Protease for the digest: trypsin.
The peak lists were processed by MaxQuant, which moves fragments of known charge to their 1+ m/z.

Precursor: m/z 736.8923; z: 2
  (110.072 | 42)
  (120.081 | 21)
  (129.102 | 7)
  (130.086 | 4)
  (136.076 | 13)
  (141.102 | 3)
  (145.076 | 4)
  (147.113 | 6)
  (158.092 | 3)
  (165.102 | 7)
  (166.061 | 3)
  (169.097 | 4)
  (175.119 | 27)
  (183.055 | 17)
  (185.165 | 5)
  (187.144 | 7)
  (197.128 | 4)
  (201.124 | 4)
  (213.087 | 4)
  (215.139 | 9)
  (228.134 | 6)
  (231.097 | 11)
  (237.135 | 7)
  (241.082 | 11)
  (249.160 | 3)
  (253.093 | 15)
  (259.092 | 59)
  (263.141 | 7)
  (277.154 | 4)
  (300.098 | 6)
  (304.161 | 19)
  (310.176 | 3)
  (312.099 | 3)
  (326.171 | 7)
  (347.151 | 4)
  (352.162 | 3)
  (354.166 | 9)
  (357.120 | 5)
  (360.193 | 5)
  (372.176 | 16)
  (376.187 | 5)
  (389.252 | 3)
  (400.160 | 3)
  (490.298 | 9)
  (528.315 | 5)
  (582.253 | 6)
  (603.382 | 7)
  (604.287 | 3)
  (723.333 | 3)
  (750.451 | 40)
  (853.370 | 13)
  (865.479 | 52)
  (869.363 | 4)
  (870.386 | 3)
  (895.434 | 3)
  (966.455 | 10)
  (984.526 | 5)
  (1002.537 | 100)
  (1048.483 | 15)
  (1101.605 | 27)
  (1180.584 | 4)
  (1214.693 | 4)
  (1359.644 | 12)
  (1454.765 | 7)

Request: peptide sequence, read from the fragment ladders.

Converting the precursor at m/z 736.8923 (2+) to neutral mass gives 1471.770 Da.

With water plus a proton (19.018) as the starting point, the y ladder from the C-terminus reads:
y1 175.119: +156.101 = R
y3 389.252: +214.133 = a gap that may be L/I + T (this step gives no order)
y4 490.298: +101.046 = T
y5 603.382: +113.084 = L/I
y6 750.451: +147.069 = F
y7 865.479: +115.028 = D
y8 1002.537: +137.058 = H
y9 1101.605: +99.068 = V
y10 1214.693: +113.088 = L/I
From: last y ion; to: whole peptide (MH+); difference: 258.08 = possibly E + E

b-ion series, N-terminus onward, starting at 1.007 (a proton):
b2 259.092: +258.085 = possibly E + E
b3 372.176: +113.084 = L/I
b 723.333: +351.157 = an unresolved gap

From these steps alone: (258.085 Da)LVHDFLT(214.133 Da)R. I and L are not distinguished.

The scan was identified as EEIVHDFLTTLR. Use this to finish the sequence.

Gap 258.085 -> EE (258.085)
Gap 214.133 -> TL (214.132)
Whole peptide: calculated 1471.767 Da, measured 1471.770.

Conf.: near certain
Ions assigned: immonium H at 110.072 | immonium F at 120.081 | y1-NH3 at 158.092 | y1 at 175.119 | int LT-CO at 187.144 | int LT-H2O at 197.128 | int LT at 215.139 | a2 at 231.097 | int VH at 237.135 | b2-H2O at 241.082 | int HD at 253.093 | b2 at 259.092 | int VHD at 352.162 | b3-H2O at 354.166 | b3 at 372.176 | int DFL at 376.187 | y3 at 389.252 | int HDF at 400.160 | y4 at 490.298 | y5 at 603.382 | b6 at 723.333 | y6 at 750.451 | y7 at 865.479 | y8-H2O at 984.526 | y8 at 1002.537 | y9 at 1101.605 | y10 at 1214.693